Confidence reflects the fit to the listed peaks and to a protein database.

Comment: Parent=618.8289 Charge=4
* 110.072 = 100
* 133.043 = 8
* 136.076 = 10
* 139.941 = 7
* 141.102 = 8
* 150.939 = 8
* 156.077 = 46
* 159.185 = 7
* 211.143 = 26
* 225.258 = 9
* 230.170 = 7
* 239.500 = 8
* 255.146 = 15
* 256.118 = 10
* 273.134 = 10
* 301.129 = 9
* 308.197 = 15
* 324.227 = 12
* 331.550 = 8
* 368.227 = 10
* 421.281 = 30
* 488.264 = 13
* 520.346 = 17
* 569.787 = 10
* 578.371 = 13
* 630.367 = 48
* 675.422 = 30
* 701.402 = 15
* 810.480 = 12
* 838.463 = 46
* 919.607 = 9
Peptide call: [TMT6plex]-LTADAHHYLC[Carbamidomethyl]TDVAPPLIVH 99%
Elemental formula: C109[13C]4H175N28[15N]O31S
Theoretical neutral mass: 2471.2834 Da
Protein: Tyrosine-protein kinase JAK1 (JAK1, P23458)
Residues: 415-434
Protein's organism: Homo sapiens
Neutral mass: 2471.286 Da
Peptide ends: one end was not made by the enzyme
Stretches of unproven order: L1-D4, Y8-A14, P16-L17
Interpreted peaks:
* 110.072 = 100 [immonium H]
* 133.043 = 8 [immonium C(cam)]
* 136.076 = 10 [immonium Y]
* 139.941 = 7 [none]
* 141.102 = 8 [none]
* 150.939 = 8 [none]
* 156.077 = 46 [y(1)]
* 159.185 = 7 [none]
* 211.143 = 26 [internal PL]
* 225.258 = 9 [none]
* 230.170 = 7 [tag ion]
* 239.500 = 8 [none]
* 255.146 = 15 [y(2)]
* 256.118 = 10 [none]
* 273.134 = 10 [internal HY-CO]
* 301.129 = 9 [internal HY]
* 308.197 = 15 [internal PPL]
* 324.227 = 12 [internal PLI]
* 331.550 = 8 [none]
* 368.227 = 10 [y(3)]
* 421.281 = 30 [internal PPLI]
* 488.264 = 13 [b(7)++]
* 520.346 = 17 [internal PPLIV]
* 569.787 = 10 [none]
* 578.371 = 13 [y(5)]
* 630.367 = 48 [b(4)]
* 675.422 = 30 [y(6)]
* 701.402 = 15 [b(5)]
* 810.480 = 12 [none]
* 838.463 = 46 [b(6)]
* 919.607 = 9 [none]

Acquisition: organism=Homo sapiens. Proteins were subjected to digestion with trypsin.